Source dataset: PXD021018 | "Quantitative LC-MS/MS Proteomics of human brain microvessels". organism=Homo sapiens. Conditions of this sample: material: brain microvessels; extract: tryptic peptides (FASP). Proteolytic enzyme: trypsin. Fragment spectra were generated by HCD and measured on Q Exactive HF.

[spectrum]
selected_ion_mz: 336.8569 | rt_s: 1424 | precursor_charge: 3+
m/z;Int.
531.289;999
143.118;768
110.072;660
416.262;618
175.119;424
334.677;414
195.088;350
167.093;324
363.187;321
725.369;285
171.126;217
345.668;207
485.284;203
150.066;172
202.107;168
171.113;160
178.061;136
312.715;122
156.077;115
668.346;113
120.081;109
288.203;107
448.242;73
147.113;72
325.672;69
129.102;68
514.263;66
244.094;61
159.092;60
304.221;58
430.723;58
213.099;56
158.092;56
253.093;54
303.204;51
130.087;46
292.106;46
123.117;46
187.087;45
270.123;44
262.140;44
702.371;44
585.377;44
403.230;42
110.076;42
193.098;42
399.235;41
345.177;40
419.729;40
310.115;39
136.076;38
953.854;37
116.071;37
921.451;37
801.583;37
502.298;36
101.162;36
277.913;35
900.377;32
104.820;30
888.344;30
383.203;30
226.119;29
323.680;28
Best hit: LGLGHN[+0.9840]QIR (secure, 98%)
Modifications: deamidation on N6
Chemical formula: C43H73N15O13
Calculated monoisotopic mass: 1007.5512 Da
Precursor mass error: -2.3 ppm
Share of listed intensity explained: 67%
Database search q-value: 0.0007
Protein's organism: Homo sapiens
Order not fixed by the main ion series: none
Labelled peaks: 175.119 -> y(1); 288.203 -> y(2); 416.262 -> y(3); 531.289 -> y(4); 668.346 -> y(5); 334.677 -> y(5) 2+; 725.369 -> y(6); 363.187 -> y(6) 2+; 419.729 -> y(7) 2+; 448.242 -> y(8) 2+; 171.113 -> b(2); 158.092 -> y(1)-NH3; 399.235 -> y(3)-NH3; 514.263 -> y(4)-NH3; 143.118 -> a(2); 167.093 -> int. GH-CO; 195.088 -> int. GH; 244.094 -> int. N[+0.9840]Q; 253.093 -> int. HN[+0.9840]; 310.115 -> int. GHN[+0.9840]; 110.072 -> imm H